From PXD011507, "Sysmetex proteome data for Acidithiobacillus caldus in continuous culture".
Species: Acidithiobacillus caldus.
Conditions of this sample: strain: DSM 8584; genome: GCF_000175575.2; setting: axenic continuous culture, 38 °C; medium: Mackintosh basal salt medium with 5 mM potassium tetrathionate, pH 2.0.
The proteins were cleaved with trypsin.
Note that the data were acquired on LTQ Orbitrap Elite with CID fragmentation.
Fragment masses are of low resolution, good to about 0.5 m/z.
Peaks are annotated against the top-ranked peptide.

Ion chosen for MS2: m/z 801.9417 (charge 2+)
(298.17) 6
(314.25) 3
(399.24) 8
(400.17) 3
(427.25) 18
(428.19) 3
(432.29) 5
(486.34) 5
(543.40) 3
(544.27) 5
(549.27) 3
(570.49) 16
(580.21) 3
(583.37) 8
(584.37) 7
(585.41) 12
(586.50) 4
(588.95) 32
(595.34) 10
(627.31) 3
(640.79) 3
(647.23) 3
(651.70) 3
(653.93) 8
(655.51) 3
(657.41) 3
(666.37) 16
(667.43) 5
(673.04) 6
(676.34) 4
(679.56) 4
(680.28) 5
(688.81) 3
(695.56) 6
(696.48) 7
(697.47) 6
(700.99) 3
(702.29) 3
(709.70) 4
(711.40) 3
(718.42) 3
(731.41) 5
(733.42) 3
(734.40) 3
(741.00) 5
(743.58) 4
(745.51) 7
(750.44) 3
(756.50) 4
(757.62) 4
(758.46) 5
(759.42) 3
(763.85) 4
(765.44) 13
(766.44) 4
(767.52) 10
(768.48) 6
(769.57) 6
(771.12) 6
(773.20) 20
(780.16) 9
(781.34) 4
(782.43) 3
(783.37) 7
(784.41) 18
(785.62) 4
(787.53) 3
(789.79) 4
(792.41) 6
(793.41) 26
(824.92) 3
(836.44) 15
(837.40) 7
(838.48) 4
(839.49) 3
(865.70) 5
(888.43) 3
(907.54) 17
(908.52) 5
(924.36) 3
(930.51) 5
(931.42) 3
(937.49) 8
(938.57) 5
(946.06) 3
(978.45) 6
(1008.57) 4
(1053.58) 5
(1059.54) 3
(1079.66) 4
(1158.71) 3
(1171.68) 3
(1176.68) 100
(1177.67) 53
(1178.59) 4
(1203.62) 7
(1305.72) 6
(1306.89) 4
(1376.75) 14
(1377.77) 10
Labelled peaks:
  298.17 b(3)
  399.24 a(4)
  427.25 b(4)
  428.19 b(4) 13C
  432.29 y(4)
  588.95 y(12)++
  595.34 y(5)
  666.37 y(6)
  667.43 y(6) 13C
  696.48 b(7)
  765.44 y(7)
  766.44 y(7) 13C
  767.52 b(8)
  768.48 b(8) 13C
  836.44 y(8)
  837.40 y(8) 13C
  907.54 y(9)
  908.52 y(9) 13C
  937.49 b(10)
  938.57 b(10) 13C
  1008.57 b(11)
  1079.66 y(11)
  1158.71 y(12)-H2O
  1171.68 b(12)
  1176.68 y(12)
  1177.67 y(12) 13C
  1305.72 y(13)
  1306.89 y(13) 13C
  1376.75 y(14)
  1377.77 y(14) 13C
Ranked matches:
1. LLAEPTAAAVAYGLDK | very strong
Mods: none
Molecular formula: C73H119N17O23
Monoisotopic mass: 1601.8665 Da
Mass error: +1.5 ppm
Matched intensity: 52%
Bond coverage: 10 of 15
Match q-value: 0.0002
Protein: Chaperone protein HscA homolog (hscA, A0A1E7YJM3)
Location: 182-197
Protein's organism: Acidithiobacillus caldus
Order not fixed by the main ion series: T6-A7, G13-K16